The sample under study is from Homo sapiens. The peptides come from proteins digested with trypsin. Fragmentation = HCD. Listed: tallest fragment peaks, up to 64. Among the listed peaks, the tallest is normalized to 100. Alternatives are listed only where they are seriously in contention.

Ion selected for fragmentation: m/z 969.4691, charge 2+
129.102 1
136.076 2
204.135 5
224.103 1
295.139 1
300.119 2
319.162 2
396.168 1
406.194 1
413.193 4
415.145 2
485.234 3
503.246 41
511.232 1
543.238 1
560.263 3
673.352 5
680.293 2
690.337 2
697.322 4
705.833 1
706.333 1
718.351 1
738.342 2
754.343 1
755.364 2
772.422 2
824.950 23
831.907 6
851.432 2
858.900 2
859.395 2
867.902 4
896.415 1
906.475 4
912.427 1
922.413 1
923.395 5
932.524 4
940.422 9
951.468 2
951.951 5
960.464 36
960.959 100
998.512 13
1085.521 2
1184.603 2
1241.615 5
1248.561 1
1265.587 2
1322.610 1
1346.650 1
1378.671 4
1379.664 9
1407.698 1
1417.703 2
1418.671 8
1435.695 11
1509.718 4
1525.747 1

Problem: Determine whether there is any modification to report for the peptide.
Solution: No.

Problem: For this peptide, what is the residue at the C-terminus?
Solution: K, lysine.

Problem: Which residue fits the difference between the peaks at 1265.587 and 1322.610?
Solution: A gap of 57.023 fits glycine (G), residue mass 57.021.

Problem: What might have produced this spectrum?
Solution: QFHFHGWPEVGIPSDGK
Est. probability: 0.99

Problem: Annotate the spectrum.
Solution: precursor-NH3++ 960.959, y5 503.246, precursor-H2O++ 960.464, y10 998.512, b12 1435.695, b7 940.422, b12-NH3 1418.671, y15++ 831.907, y7 673.352, y2 204.135, b7-NH3 923.395, y12 1241.615, b3 413.193, y13 1378.671, b5 697.322, b15++ 867.902, y5-H2O 485.234, b4 560.263, b15-NH3++ 859.395, b10 1265.587, y8 772.422, b5-NH3 680.293, int PSD 300.119, b15-H2O++ 858.900, y3 319.162, y11 1184.603, b6 754.343, b16++ 896.415, a7 912.427, b11 1322.610, y14 1525.747, b10-NH3 1248.561, b3-NH3 396.168, a12 1407.698, b12++ 718.351, b7-H2O 922.413, y4 406.194, b4-NH3 543.238, y1-H2O 129.102